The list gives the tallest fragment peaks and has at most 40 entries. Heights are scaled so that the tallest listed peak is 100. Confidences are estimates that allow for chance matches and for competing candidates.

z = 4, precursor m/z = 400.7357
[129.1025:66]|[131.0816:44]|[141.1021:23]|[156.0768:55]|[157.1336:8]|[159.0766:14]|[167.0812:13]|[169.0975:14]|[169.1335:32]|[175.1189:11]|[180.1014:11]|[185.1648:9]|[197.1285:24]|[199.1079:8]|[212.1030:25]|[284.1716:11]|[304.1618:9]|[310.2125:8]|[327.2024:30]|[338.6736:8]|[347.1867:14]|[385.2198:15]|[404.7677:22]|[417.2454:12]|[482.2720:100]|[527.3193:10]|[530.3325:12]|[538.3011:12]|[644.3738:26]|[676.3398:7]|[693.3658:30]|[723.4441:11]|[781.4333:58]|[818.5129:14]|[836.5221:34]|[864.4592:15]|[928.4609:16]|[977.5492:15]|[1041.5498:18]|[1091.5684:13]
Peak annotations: 141.1021 a2, 156.0768 y1, 169.0975 b2, 284.1716 y2, 310.2125 internal PVI, 327.2024 internal PTK, 338.6736 y6-NH3(2+), 347.1867 y6(2+), 385.2198 y3, 482.2720 y4, 538.3011 internal PNPTK, 676.3398 y6-NH3, 693.3658 y6
Sequence: APVIKPSTLPNPTKH [almost certain, 99%]
Modifications: none
Calculated monoisotopic mass: 1598.9144 Da
Bond coverage: 6 of 14
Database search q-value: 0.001
Protein's organism: Sordaria macrospora
Residues the ladder does not order: A1-P2, V3-L9, P10-N11

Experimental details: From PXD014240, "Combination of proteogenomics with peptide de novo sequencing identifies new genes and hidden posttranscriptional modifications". organism=Sordaria macrospora. Recorded for this sample: strain: R19027 (wild type); genotype: wild type; genome: PRJNA391581; material: mycelium; time: 7 days; medium: BMM liquid medium; method: trypsin digestion, pH 8. The protein sample was treated with trypsin for digestion.